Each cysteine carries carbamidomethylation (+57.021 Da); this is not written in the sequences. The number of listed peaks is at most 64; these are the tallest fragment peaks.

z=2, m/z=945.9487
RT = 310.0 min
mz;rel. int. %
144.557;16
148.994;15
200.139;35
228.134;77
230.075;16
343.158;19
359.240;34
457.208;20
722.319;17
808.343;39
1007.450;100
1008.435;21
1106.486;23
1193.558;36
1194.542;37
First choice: NLDNLQSVAQSCADVEK (prob. 0.90)
Mods: only the fixed ones
Elemental formula: C76H127N23O31S
Error: +2.1 ppm
Matched intensity: 68%
Neutral mass: 1889.883 Da
Identified fragments: a2 at 200.14, b2 at 228.13, internal-DN at 230.08, b3 at 343.16, b4 at 457.21, y7 at 808.34, y9 at 1007.45, y11 at 1193.56

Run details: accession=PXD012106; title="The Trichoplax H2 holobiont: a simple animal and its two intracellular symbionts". Origin (species): Trichoplax sp. H2. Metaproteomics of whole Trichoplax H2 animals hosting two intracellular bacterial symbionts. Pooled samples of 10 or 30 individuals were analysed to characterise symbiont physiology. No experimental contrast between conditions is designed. Peptides were generated by digestion with trypsin. Peptides were fragmented with HCD and the spectra were recorded on Q Exactive.